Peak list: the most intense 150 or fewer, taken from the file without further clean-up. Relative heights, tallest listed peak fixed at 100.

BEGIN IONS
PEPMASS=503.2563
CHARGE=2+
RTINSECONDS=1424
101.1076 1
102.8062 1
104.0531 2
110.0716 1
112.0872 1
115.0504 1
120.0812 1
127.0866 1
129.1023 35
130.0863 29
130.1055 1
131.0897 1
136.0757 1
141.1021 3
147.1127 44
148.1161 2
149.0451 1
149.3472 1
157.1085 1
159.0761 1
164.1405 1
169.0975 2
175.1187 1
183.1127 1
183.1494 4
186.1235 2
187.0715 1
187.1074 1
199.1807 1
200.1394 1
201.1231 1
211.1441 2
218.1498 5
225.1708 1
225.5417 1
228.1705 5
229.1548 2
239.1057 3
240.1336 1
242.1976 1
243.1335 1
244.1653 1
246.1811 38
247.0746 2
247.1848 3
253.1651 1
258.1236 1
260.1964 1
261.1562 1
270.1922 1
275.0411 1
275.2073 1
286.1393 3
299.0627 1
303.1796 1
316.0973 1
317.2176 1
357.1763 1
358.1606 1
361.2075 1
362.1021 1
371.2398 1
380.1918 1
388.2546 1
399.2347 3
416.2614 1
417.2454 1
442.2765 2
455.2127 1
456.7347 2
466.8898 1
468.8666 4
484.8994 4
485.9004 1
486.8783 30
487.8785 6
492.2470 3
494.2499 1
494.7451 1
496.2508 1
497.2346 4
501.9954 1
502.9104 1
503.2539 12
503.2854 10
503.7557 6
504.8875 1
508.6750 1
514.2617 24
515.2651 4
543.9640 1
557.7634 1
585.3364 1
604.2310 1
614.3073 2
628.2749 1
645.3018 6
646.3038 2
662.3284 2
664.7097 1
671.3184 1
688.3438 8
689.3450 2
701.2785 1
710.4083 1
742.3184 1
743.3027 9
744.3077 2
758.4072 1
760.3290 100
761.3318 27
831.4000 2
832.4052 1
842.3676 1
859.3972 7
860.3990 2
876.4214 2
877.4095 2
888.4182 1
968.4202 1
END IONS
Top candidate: RLEDMDVK (almost certain)
Calculated monoisotopic mass: 1004.4961 Da | Error: +2.0 ppm | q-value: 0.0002 | Neutral mass: 1004.498 Da | Order not shown by the fragments: R1-L2
Fragment annotation: y1 = 147.1127, y2 = 246.1811, y3 = 361.2075, y4 = 492.2470, b2 = 270.1922, b3 = 399.2347, b4 = 514.2617, b5 = 645.3018, b6 = 760.3290, b7 = 859.3972, y1-H2O = 129.1023, y1-NH3 = 130.0863, y2-H2O = 228.1705, y2-NH3 = 229.1548, b2-NH3 = 253.1651, b4-H2O = 496.2508, b4-NH3 = 497.2346, b5-NH3 = 628.2749, b6-H2O = 742.3184, b6-NH3 = 743.3027, b7-NH3 = 842.3676, a2 = 242.1976, a3 = 371.2398, a7 = 831.4000, p-H2O++ = 494.2499, p-NH3++ = 494.7451, p++ = 503.2539, internal-LE = 243.1335, internal-DM = 247.0746, internal-LED = 358.1606, internal-DMD = 362.1021, Imm-K = 101.1076, Imm-M = 104.0531, Imm-R-NH3 = 112.0872, y1-H2O M+1 = 130.1055, y1-NH3 M+1 = 131.0897, y1 M+1 = 148.1161, y2 M+1 = 247.1848, p++ M+1 = 503.7557, b4 M+1 = 515.2651, b5 M+1 = 646.3038, b6-NH3 M+1 = 744.3077, b6 M+1 = 761.3318, a7 M+1 = 832.4052, b7 M+1 = 860.3990

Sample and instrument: Experimental condition: organism: Arabidopsis thaliana; strain: Col-0; material: purified chloroplasts from rosette leaves; time: about 9 weeks after sowing; medium: potting mix, short day (10 h light); extract: PreOmics iST lysis, S-trap tryptic digest. Protein cleavage by trypsin. Instrument: Q Exactive HF; fragmentation: HCD.